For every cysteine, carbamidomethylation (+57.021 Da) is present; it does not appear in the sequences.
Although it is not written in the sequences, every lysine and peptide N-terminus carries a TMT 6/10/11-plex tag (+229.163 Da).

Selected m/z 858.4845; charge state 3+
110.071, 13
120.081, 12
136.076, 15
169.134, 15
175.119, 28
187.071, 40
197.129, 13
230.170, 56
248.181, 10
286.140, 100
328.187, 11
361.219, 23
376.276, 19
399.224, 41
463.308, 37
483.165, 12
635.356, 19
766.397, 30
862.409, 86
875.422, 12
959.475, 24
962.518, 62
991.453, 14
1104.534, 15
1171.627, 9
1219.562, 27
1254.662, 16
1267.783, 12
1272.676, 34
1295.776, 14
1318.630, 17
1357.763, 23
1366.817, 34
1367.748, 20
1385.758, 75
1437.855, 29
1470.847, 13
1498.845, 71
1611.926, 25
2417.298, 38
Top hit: AGSNREDVLTLLLPVMGDSK, probability 99%
Formula: C106[13C]8H195N27[15N]2O35S; Calculated monoisotopic mass: 2572.4300 Da; Source protein: 26S proteasome non-ATPase regulatory subunit 2 (PSMD2, Q13200); Organism: Homo sapiens; Termini: one end was not made by the enzyme; Order not shown by the fragments: A1-D7, V8-L9, P14-V15, G17-D18
Peaks accounted for: {"376.28": "y1", "463.31": "y2", "635.36": "y4", "766.40": "y5", "962.52": "y7", "959.48": "b7", "1171.63": "b9", "1272.68": "b10", "1385.76": "b11", "1498.85": "b12", "1611.93": "b13", "1254.66": "b10-H2O", "1367.75": "b11-H2O", "1357.76": "a11", "1470.85": "a12", "328.19": "int. DVL", "230.17": "cleaved tag"}

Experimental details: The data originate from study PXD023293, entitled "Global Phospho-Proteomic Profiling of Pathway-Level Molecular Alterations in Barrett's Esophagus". Sample from Homo sapiens. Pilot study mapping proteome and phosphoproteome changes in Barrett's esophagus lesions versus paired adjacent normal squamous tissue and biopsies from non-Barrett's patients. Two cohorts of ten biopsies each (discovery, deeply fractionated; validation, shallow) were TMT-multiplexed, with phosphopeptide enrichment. Biopsies lysed in 8 M urea, homogenized, reduced/alkylated, trypsin digested, TMT-11plex labelled and pooled; offline reverse-phase fractionation (discovery cohort); TiO2 phosphopeptide enrichment; Easy nLC 1200 nanoflow LC on Q Exactive HF-X, HCD; MaxQuant search. Conditions of this sample: material: esophageal biopsy; multiplexed: Barrett's esophagus, paired adjacent normal and non-Barrett's control biopsies. Cleavage enzyme: trypsin. Recorded on Q Exactive HF-X. Note that fragments of known charge are reported as if singly charged.